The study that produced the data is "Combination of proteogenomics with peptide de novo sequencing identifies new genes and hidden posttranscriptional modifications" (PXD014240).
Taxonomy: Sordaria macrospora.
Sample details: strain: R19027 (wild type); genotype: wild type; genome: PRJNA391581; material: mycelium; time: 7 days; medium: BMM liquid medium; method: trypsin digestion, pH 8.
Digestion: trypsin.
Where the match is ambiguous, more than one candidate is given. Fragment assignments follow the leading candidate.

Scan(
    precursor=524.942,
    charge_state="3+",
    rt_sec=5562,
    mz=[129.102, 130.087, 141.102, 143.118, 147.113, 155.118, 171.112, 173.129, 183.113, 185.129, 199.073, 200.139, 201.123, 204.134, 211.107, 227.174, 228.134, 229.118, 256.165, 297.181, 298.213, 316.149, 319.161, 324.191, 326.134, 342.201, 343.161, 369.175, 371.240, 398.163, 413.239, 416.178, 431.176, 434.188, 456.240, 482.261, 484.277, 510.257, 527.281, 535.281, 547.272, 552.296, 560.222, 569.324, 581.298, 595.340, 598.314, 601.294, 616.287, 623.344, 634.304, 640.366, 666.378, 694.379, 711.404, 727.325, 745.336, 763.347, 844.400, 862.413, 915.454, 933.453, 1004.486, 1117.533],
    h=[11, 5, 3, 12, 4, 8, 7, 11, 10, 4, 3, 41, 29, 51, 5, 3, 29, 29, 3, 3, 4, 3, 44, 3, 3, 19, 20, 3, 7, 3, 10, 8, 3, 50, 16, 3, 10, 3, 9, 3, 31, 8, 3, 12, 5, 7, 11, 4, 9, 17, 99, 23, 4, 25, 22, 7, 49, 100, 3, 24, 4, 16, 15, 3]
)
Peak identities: 129.10 y1-H2O | 130.09 y1-NH3 | 143.12 int(AV-CO) | 147.11 y1 | 171.11 int(AV) | 173.13 int(SL-CO) | 183.11 int(SL-H2O) | 185.13 int(LA) | 200.14 a2 | 201.12 int(SL) | 204.13 y2 | 211.11 b2-NH3 | 227.17 int(LL) | 228.13 b2 | 229.12 int(LD) | 256.17 int(LAA) | 298.21 int(LLA) | 316.15 int(VES) | 319.16 y3 | 326.13 b3-NH3 | 342.20 int(LDL) | 343.16 b3 | 413.24 int(DLLA) | 416.18 y4-H2O | 431.18 int(SLDN[Deamidated]) | 434.19 y4 | 456.24 b4 | 547.27 y5 | 552.30 b5-NH3 | 569.32 b5 | 616.29 y6-H2O | 623.34 b6-NH3 | 634.30 y6 | 640.37 b6 | 694.38 b7-NH3 | 711.40 b7 | 745.34 y7-H2O | 763.35 y7 | 844.40 y8-H2O | 862.41 y8 | 933.45 y9 | 1004.49 y10
Assignment: NLDLLAAVESLDN[Deamidated]GK
ID confidence: near certain
Other possibilities: none close
Mods: deamidation on N13; Molecular formula: C67H113N17O26; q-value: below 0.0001; Protein: Aldehyde dehydrogenase (SMACR_08869, A0A8S8ZEQ2); Taxon: Sordaria macrospora; Precursor neutral mass: 1571.804 Da; Residues whose order the peaks leave open: N1-L2